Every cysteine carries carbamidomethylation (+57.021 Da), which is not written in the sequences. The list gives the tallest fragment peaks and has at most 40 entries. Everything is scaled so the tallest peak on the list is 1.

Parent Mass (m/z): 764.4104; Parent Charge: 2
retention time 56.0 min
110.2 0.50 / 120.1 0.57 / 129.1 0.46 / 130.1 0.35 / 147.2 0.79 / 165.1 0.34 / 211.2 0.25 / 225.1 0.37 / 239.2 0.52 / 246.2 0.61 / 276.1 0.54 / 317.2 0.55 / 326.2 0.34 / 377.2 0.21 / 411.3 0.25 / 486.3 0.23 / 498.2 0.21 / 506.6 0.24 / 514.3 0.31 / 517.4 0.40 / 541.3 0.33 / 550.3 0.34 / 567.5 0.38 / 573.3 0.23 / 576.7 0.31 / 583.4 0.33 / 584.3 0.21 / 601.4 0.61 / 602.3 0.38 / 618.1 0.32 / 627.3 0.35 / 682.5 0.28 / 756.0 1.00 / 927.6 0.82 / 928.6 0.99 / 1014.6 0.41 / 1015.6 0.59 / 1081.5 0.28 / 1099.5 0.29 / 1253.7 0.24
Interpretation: FQTHSPVVDSIAVK
Est. probability: 99%
Modifications: none
Molecular formula: C69H110N18O21
Error: -2.0 ppm
Matched intensity: 47%
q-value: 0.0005
Measured neutral mass: 1526.806 Da
Specificity: one end was not made by the enzyme
Fragment annotation:
110.2 0.50 <imm(H)> / 120.1 0.57 <?> / 129.1 0.46 <y1-H2O> / 130.1 0.35 <?> / 147.2 0.79 <y1> / 165.1 0.34 <?> / 211.2 0.25 <?> / 225.1 0.37 <?> / 239.2 0.52 <?> / 246.2 0.61 <y2> / 276.1 0.54 <b2> / 317.2 0.55 <y3> / 326.2 0.34 <?> / 377.2 0.21 <b3> / 411.3 0.25 <?> / 486.3 0.23 <a4> / 498.2 0.21 <?> / 506.6 0.24 <b9++> / 514.3 0.31 <b4> / 517.4 0.40 <y5> / 541.3 0.33 <?> / 550.3 0.34 <?> / 567.5 0.38 <?> / 573.3 0.23 <a5> / 576.7 0.31 <y11++> / 583.4 0.33 <b5-H2O> / 584.3 0.21 <?> / 601.4 0.61 <b5> / 602.3 0.38 <?> / 618.1 0.32 <?> / 627.3 0.35 <?> / 682.5 0.28 <?> / 756.0 1.00 <?> / 927.6 0.82 <y9> / 928.6 0.99 <?> / 1014.6 0.41 <y10> / 1015.6 0.59 <?> / 1081.5 0.28 <b10-NH3> / 1099.5 0.29 <?> / 1253.7 0.24 <?>

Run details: Proteins were cut into peptides with trypsin. Measured on Orbitrap Fusion Lumos. The fragment scans are low resolution (about ±0.5 m/z).